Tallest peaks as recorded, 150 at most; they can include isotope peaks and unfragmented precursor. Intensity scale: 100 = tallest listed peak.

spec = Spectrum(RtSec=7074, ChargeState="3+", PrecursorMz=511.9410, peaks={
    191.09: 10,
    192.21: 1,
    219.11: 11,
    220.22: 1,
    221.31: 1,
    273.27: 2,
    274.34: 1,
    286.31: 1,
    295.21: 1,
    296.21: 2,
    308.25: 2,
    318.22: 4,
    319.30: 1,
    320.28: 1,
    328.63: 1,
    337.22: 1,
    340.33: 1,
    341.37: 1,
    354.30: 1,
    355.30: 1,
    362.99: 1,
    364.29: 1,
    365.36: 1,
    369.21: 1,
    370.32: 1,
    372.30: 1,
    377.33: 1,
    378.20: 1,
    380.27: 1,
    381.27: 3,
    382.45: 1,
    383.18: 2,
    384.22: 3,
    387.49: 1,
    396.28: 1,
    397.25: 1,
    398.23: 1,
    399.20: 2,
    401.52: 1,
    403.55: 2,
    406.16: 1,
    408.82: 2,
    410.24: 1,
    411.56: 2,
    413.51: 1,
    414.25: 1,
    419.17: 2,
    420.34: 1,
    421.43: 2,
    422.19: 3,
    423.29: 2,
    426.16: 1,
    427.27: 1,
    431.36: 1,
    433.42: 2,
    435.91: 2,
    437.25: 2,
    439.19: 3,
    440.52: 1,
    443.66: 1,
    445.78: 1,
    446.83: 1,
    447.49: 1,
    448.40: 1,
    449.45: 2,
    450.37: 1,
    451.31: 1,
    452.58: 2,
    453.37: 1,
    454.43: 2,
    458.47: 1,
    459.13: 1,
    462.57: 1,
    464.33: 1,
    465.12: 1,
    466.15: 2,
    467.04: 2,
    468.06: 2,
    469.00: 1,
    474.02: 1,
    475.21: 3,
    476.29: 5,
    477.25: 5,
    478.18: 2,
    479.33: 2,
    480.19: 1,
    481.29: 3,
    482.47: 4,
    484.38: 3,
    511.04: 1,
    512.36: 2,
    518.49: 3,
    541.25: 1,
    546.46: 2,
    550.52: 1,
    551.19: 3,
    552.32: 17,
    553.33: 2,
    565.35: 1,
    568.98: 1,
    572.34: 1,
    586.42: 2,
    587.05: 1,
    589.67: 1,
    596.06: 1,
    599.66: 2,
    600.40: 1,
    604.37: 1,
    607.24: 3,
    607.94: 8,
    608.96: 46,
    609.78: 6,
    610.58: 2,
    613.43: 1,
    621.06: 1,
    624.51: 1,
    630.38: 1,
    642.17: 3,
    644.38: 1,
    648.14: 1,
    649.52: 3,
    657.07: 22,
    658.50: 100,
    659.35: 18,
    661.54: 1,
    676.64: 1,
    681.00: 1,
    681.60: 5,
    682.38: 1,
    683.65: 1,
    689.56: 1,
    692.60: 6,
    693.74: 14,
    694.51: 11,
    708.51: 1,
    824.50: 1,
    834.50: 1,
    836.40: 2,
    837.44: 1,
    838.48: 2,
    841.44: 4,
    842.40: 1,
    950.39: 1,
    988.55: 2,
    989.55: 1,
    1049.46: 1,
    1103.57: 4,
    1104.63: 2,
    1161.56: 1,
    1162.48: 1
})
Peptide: FAVLDFC[+57.0215]YHLLK[+8.0142] (0.99)
PTMs: carbamidomethylation on C7 and a heavy SILAC label on K12 | Elemental formula: C68[13C]6H108N14[15N]2O17S | Bonds covered: 8 of 11 | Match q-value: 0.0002 | Protein match: Cytoplasmic FMR1-interacting protein 1 (CYFIP1, Q7L576) | Location: 1174-1185 | Protein's organism: Homo sapiens | Observed mass: 1532.801 Da | Order not fixed by the main ion series: C7-Y8, L10-K12
Interpreted peaks: 191.09 -> a2 or y3++, 219.11 -> b2, 318.22 -> b3, 381.27 -> y3, 518.49 -> y4, 552.32 -> y8++, 608.96 -> y9++, 649.52 -> y10-H2O++, 658.50 -> y10++, 693.74 -> y11++, 841.44 -> y6, 842.40 -> y6 13C, 988.55 -> y7, 989.55 -> y7 13C, 1103.57 -> y8, 1104.63 -> y8 13C

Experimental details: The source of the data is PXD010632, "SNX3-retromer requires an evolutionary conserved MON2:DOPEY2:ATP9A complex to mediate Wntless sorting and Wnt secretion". The sample was sourced from Homo sapiens. The study identifies interaction partners of the retromer-associated sorting nexin SNX3 in human cells to understand how SNX3-retromer sorts the Wnt chaperone Wntless. GFP, GFP-SNX3 and GFP-SNX12 expressing RPE-1 cells were SILAC-labelled, immunoisolated with GFP traps, pooled and analysed together in one multiplexed LC-MS/MS dataset. Recorded for this sample: strain: RPE-1; material: cell lysate; extract: GFP nanotrap immunoprecipitation; silac channels: GFP (light), GFP-SNX3 (medium), GFP-SNX12 (heavy). Proteolysis was carried out with trypsin. Fragment spectra were generated by CID and measured on LTQ Orbitrap Velos. The fragment scans are low resolution (about ±0.5 m/z).